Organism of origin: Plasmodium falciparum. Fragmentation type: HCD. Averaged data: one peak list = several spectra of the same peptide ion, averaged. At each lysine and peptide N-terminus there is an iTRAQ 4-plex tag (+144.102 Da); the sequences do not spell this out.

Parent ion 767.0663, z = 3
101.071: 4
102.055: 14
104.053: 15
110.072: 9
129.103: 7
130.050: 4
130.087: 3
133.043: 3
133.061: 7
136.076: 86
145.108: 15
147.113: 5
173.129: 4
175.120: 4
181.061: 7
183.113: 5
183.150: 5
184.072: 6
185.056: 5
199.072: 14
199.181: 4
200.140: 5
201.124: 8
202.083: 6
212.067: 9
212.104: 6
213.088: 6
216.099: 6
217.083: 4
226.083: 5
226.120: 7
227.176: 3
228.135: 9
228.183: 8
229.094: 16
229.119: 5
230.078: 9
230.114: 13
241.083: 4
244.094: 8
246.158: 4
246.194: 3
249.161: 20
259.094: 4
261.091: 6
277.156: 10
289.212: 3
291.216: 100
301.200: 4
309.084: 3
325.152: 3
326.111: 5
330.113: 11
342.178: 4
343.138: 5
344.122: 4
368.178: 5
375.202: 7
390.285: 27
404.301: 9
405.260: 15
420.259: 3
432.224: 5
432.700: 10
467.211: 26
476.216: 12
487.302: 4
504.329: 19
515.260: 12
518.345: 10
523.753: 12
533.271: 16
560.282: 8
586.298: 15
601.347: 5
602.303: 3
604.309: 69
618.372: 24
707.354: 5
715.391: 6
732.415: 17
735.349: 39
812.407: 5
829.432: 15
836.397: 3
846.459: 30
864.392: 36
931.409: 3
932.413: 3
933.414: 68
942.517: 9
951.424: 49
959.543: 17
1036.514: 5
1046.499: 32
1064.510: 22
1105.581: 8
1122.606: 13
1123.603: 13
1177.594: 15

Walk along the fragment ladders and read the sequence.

The precursor at m/z 767.0663 with charge 3+ has a neutral mass of 2298.177 Da.

Reading from the C-terminal end, the y series starts at water plus a proton (19.018):
y1 291.216: +272.198 = K(+144.10)
y2 390.285: +99.069 = V
y3 504.329: +114.044 = N
y4 618.372: +114.043 = N
y5 732.415: +114.043 = N
y6 846.459: +114.044 = N
y7 959.543: +113.084 = L/I
y8 1122.606: +163.063 = Y
From the last y ion to the intact peptide (MH+): 1176.58 = unidentified residues

b series from the N-terminal end, starting value H+ (1.007):
b1 246.158: +245.151 = T with the terminal +144.10
b2 375.202: +129.044 = E
b3 432.224: +57.022 = G
b4 533.271: +101.047 = T
b5 604.309: +71.038 = A
b6 735.349: +131.040 = M
b7 864.392: +129.043 = E
b8 951.424: +87.032 = S
b9 1064.510: +113.086 = L/I
b10 1177.594: +113.084 = L/I

So the match is TEGTAMESLLYLNNNNVK, and its mass works out to 2298.177 Da. The ladders do not distinguish L from I.

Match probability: 99%
Fragment ions: 291.216 y1, 390.285 y2, 504.329 y3, 618.372 y4, 732.415 y5, 846.459 y6, 959.543 y7, 1122.606 y8, 246.158 b1, 375.202 b2, 432.224 b3, 533.271 b4, 604.309 b5, 735.349 b6, 864.392 b7, 951.424 b8, 1064.510 b9, 1177.594 b10, 487.302 y3-NH3, 601.347 y4-NH3, 715.391 y5-NH3, 829.432 y6-NH3, 942.517 y7-NH3, 1105.581 y8-NH3, 515.260 b4-H2O, 586.298 b5-H2O, 933.414 b8-H2O, 1046.499 b9-H2O, 707.354 a6, 836.397 a7, 1036.514 a9, 173.129 int. SL-CO, 183.113 int. SL-H2O, 199.072 int. ES-H2O, 199.181 int. LL-CO, 200.140 int. LN-CO, 201.124 int. SL, 212.104 int. GTA-H2O, 217.083 int. ES, 227.176 int. LL, 228.135 int. LN, 229.094 int. NN, 230.114 int. GTA, 249.161 int. LY-CO, 261.091 int. ME, 277.156 int. LY, 342.178 int. LNN, 343.138 int. NNN, 102.055 Imm-E, 104.053 Imm-M, 136.076 Imm-Y, 145.108 whole tag, 1123.603 y8 13C